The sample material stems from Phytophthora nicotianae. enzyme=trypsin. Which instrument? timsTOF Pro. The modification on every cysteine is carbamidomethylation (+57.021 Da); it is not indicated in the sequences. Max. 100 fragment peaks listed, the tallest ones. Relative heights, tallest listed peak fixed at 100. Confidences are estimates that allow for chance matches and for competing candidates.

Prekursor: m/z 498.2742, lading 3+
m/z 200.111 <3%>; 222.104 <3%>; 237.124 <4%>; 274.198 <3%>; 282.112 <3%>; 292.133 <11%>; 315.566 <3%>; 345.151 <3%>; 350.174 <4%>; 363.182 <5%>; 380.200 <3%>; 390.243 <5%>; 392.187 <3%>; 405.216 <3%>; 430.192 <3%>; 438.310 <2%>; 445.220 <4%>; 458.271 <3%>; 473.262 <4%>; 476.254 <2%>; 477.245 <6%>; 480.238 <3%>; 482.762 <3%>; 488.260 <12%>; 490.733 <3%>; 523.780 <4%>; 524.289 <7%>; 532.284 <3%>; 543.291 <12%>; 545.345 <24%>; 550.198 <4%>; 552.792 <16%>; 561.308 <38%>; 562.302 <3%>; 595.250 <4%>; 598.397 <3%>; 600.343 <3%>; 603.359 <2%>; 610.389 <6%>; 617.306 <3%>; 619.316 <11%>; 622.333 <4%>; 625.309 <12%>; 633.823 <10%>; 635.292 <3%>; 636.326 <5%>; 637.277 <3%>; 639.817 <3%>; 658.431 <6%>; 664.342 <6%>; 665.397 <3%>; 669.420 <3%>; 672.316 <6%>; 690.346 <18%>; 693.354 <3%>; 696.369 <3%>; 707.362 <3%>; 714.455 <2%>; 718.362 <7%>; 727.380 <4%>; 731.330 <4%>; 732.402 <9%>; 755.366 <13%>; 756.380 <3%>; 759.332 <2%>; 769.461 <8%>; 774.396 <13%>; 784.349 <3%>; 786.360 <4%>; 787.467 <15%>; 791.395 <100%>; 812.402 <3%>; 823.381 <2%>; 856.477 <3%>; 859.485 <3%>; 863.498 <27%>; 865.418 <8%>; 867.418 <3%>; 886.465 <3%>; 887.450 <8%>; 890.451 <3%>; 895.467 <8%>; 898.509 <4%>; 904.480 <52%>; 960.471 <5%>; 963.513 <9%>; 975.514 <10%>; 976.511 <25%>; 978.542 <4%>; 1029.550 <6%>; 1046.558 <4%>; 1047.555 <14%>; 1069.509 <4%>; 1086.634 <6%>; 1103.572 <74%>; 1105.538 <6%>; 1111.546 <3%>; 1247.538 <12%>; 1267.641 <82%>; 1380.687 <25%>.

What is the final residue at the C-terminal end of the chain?
R, that is, arginine.

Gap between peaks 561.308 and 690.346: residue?
It works out to 129.038, which fits glutamate (E) (residue mass 129.043).

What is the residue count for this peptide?
A total of 13 residues.

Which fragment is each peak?
791.40: y6, 1103.57: y10, 904.48: y7, 561.31: y4, 690.35: y5, 543.29: y4-H2O, 488.26: y8++, 625.31: y11-NH3++, 292.13: internal YGA, 975.51: y8, 633.82: y11++, 887.45: y7-NH3, 390.24: b3, 1046.56: y9, 523.78: y9++, 405.22: internal LYGA, 886.47: y7-H2O

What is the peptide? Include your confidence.
ILYGAALTEEEKR (99%)